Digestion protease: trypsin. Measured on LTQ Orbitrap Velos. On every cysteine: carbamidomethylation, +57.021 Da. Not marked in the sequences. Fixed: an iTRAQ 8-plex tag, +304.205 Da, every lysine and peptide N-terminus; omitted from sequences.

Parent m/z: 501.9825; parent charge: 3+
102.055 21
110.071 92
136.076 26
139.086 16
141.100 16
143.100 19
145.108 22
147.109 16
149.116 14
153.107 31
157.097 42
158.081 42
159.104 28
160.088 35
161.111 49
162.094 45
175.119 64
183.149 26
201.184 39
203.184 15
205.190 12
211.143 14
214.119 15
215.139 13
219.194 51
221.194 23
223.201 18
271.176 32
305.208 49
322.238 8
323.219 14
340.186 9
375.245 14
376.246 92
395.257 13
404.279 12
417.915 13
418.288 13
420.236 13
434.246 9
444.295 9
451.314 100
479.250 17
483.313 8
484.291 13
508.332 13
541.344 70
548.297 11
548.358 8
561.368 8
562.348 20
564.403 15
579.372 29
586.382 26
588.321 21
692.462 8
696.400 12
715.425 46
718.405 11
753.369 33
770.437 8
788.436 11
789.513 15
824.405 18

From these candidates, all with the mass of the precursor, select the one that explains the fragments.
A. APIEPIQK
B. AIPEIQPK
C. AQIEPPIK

Final answer: A, APIEPIQK.

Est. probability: 99%
Annotation: 102.055 = Imm-E, 305.208 = cleaved tag, 340.186 = PIE internal, 376.246 = b1, 395.257 = y4(2+), 451.314 = y1, 562.348 = y2-NH3, 579.372 = y2, 586.382 = b3, 692.462 = y3, 715.425 = b4, 789.513 = y4